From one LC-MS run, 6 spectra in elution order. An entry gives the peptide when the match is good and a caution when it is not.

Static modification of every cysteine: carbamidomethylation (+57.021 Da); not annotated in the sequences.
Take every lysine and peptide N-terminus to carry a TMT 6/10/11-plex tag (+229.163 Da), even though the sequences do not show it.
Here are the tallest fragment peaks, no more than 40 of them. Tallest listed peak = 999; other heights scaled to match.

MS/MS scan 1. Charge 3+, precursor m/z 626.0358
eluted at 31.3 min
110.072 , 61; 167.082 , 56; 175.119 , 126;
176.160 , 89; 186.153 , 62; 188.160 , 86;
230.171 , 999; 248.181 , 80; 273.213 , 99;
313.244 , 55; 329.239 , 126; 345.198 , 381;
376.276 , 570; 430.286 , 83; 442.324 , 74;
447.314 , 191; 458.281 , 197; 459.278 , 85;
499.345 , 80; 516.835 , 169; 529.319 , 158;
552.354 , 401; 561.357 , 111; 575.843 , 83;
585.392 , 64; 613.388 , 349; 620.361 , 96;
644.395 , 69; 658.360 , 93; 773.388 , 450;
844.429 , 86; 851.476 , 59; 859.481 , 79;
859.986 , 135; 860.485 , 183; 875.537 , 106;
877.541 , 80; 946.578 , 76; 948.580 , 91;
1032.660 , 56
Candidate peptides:
* DLAEDAPW(+15.99)KK (confidence 25%)
* DLAEDAP(+15.99)WKK (confidence 10%)
The peaks do not settle the modification site.
Peaks accounted for (first sequence): 230.171 [cleaved tag] | 376.276 [y1] | 773.388 [b5] | 552.354 [y5^2] | 345.198 [b1] | 458.281 [b2] | 516.835 [y4^2] | 529.319 [b3] | 620.361 [prec-17^3] | 658.360 [b4] | 844.429 [b6] | 430.286 [a2] | 1032.660 [y4]

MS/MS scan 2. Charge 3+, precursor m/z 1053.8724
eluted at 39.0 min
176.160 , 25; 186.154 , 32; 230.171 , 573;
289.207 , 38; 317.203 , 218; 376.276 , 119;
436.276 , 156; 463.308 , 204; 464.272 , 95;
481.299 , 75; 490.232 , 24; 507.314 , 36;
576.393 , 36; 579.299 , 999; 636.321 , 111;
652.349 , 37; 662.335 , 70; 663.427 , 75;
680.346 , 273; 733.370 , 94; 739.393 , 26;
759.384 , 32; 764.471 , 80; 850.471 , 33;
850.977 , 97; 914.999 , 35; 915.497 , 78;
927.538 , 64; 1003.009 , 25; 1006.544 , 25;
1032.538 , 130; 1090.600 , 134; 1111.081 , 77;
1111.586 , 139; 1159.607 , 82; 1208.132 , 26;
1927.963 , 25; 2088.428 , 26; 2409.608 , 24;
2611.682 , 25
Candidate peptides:
* SFDTPPPPM(+15.99)DEKHN(+0.98)YYTSISK as its M+1 isotope (confidence 90%)
Mods: oxidation on M9 and deamidation on N14
Explained intensity: 78%
Protein's organism: Mus musculus
Order taken from the database: P5-D10, K12-N14
Peaks accounted for: 579.299 [b3] | 230.171 [cleaved tag] | 680.346 [b4] | 317.203 [b1] | 463.308 [y2] | 436.276 [a2] | 1090.600 [y7] | 376.276 [y1] | 850.977 [y10^2 13C] | 464.272 [b2] | 764.471 [y5] | 915.497 [y11^2 13C] | 663.427 [y4] | 662.335 [b4-18] | 927.538 [y6] | 289.207 [a1] | 652.349 [a4] | 576.393 [y3] | 914.999 [y11^2] | 850.471 [y10^2] | 759.384 [b5-18] | 739.393 [int DEKH]

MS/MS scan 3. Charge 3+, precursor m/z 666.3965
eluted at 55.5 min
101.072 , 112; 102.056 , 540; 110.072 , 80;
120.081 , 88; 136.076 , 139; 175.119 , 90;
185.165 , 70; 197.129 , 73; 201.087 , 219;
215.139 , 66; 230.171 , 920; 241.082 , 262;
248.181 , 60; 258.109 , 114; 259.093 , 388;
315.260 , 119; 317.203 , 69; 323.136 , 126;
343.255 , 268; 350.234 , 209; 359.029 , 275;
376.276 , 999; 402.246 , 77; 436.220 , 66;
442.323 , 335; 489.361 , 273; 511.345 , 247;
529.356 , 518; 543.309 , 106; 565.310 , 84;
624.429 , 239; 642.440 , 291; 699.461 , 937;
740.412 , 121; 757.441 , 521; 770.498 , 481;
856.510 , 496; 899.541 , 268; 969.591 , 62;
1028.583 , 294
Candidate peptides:
* LVSIGAEEIVD(-18.01)GNLK (confidence 85%)
Mods: dehydration on D11
Explained intensity: 83%
Protein's organism: Mus musculus
Order taken from the database: D11-N13
Peaks accounted for: 376.276 [y1] | 699.461 [b5] | 230.171 [cleaved tag] | 102.056 [immonium E] | 757.441 [y5] | 529.356 [b3] | 856.510 [y6] | 770.498 [b6] | 259.093 [int EE] | 442.323 [b2] | 1028.583 [b8] | 642.440 [b4] | 489.361 [y2] | 343.255 [b1] | 899.541 [b7] | 241.082 [int EE-18] | 511.345 [b3-18] | 624.429 [b4-18] | 201.087 [int AE] | 740.412 [y5-17] | 315.260 [a1] | 258.109 [int GAE] | 969.591 [y7]

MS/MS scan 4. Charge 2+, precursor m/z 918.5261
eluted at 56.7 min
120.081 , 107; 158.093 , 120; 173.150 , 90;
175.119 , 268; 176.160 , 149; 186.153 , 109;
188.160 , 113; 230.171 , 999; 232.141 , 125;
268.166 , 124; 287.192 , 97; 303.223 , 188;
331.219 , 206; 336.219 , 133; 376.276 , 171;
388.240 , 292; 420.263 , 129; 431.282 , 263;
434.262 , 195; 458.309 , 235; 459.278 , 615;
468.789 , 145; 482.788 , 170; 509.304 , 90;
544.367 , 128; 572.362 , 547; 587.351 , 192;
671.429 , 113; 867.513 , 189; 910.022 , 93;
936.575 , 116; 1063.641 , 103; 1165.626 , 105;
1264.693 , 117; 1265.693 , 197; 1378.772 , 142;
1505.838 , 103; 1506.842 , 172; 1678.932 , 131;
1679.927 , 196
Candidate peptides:
* TGAIVD(-18.01)VPVGEELLGR (confidence 90%)
Mods: dehydration on D6
Explained intensity: 67%
Protein's organism: Mus musculus
Order taken from the database: D6-V7, P8-V9, G10-E11
Peaks accounted for: 230.171 [cleaved tag] | 459.278 [b3] | 572.362 [b4] | 388.240 [b2] | 175.119 [y1] | 431.282 [a3] | 458.309 [y4] | 331.219 [b1] | 587.351 [y5] | 867.513 [b7] | 303.223 [a1] | 1506.842 [y15 13C] | 544.367 [a4] | 232.141 [y2] | 158.093 [y1-17] | 1264.693 [y12] | 671.429 [b5] | 1165.626 [y11] | 1505.838 [y15] | 1063.641 [b9] | 910.022 [prec-17^2]

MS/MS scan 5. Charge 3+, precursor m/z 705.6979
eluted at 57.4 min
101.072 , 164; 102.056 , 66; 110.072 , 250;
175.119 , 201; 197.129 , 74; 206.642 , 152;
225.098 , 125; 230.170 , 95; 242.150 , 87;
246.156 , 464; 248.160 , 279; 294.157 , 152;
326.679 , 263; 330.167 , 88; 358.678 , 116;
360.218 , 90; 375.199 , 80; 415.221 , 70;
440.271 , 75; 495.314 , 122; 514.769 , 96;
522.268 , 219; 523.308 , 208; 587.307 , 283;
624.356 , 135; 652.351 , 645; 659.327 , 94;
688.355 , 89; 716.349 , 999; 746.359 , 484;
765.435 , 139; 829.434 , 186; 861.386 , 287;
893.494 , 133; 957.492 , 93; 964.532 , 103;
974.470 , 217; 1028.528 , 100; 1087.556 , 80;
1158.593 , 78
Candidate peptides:
* D(-18.01)LM(+15.99)ELQALIDSHFEAR (confidence 90%)
Mods: dehydration on D1 and oxidation on M3
Explained intensity: 80%
Protein's organism: Mus musculus
Order taken from the database: D1-L2
Peaks accounted for: 716.349 [b4] | 652.351 [b4-64] | 746.359 [y6] | 246.156 [y2] | 861.386 [y7] | 587.307 [b3] | 110.072 [immonium H] | 522.268 [y4] | 974.470 [y8] | 523.308 [b3-64] | 175.119 [y1] | 829.434 [b5] | 101.072 [immonium Q] | 765.435 [b5-64] | 893.494 [b6-64] | 225.098 [int SH] | 964.532 [b7-64] | 1028.528 [b7] | 230.170 [cleaved tag] | 659.327 [y5] | 957.492 [b6] | 688.355 [a4] | 330.167 [y5^2] | 242.150 [int LQ] | 1087.556 [y9] | 375.199 [y3] | 1158.593 [y10] | 440.271 [b2] | 102.056 [immonium E]

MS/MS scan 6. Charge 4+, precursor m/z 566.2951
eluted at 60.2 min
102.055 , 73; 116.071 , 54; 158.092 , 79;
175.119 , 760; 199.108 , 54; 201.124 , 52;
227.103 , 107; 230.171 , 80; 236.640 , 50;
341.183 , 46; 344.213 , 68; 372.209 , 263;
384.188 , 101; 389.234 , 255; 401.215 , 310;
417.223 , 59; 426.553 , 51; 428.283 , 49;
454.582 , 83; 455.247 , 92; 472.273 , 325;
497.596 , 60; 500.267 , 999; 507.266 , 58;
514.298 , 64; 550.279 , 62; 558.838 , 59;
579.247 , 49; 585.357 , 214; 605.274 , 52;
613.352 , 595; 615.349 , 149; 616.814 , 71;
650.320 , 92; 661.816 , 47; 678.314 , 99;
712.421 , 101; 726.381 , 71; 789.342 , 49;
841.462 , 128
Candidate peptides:
* NGAVQAASAVVLQGGEEM(+15.99)QR as its M+2 isotope (confidence 60%)
Peaks accounted for: 175.119 [y1] | 472.273 [b3] | 455.247 [b3-17] | 230.171 [cleaved tag] | 158.092 [y1-17] | 102.055 [immonium E] | 344.213 [b1]

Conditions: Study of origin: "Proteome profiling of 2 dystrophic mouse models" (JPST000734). Material from Mus musculus was analysed. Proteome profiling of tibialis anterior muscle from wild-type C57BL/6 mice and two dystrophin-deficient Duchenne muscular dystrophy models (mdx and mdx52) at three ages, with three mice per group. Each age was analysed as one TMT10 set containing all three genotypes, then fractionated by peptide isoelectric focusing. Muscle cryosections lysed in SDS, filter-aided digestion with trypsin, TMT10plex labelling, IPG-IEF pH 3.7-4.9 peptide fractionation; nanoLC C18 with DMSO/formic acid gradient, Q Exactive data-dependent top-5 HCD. The sample: strain: C57BL/6 background; material: tibialis anterior muscle; health: mixed: healthy and Duchenne muscular dystrophy models; time: 80 weeks of age; multiplexed genotypes: wild type, mdx, mdx52 (3 mice each); fraction: IEF fraction 54. The proteins had been digested by trypsin. How were the spectra acquired? On Q Exactive, using HCD.